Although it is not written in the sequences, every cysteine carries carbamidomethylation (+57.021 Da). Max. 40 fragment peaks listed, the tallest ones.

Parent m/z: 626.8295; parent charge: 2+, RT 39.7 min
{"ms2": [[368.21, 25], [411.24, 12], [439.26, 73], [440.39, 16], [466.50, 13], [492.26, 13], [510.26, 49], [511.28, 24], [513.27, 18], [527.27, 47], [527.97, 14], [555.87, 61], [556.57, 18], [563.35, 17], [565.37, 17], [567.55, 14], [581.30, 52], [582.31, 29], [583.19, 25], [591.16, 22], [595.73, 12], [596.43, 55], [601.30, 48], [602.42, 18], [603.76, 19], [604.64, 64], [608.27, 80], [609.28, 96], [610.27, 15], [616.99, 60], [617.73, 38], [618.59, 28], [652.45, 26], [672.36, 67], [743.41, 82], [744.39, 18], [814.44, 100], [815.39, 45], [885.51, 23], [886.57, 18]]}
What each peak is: 368.21 -> b5; 411.24 -> a6; 439.26 -> b6; 440.39 -> b6+i; 492.26 -> b7-18; 510.26 -> b7; 527.27 -> y11(2+); 555.87 -> y12(2+); 563.35 -> b8-18; 581.30 -> b8; 601.30 -> y5; 602.42 -> y5+i; 617.73 -> precursor-18(2+); 652.45 -> b9; 672.36 -> y6; 743.41 -> y7; 744.39 -> y7+i; 814.44 -> y8; 815.39 -> y8+i; 885.51 -> y9
Peptide call: AAGPAAAAAPVEEK (firm)
Modifications: none; Backbone bonds with an ion: 7 of 13; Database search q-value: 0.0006; From protein: Large ribosomal subunit protein bL12 (rplL, Q1D7U4); Residues: 40-53; Measured neutral mass: 1251.644 Da; Residues whose order the peaks leave open: P4-A5, P10-K14

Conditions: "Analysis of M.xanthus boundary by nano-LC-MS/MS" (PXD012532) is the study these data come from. Source species: Myxococcus xanthus DK 1622. Sample conditions: strain: DK1622; material: colony cells from interaction zone; medium: CTT agar (1.5%); pairing: wild type with wild type (non-boundary); genotype: wild type. The protein sample was treated with trypsin for digestion. Instrument used: LTQ Orbitrap Velos. Fragmentation used: CID. Low-resolution MS/MS; allow 0.5 m/z on fragment masses.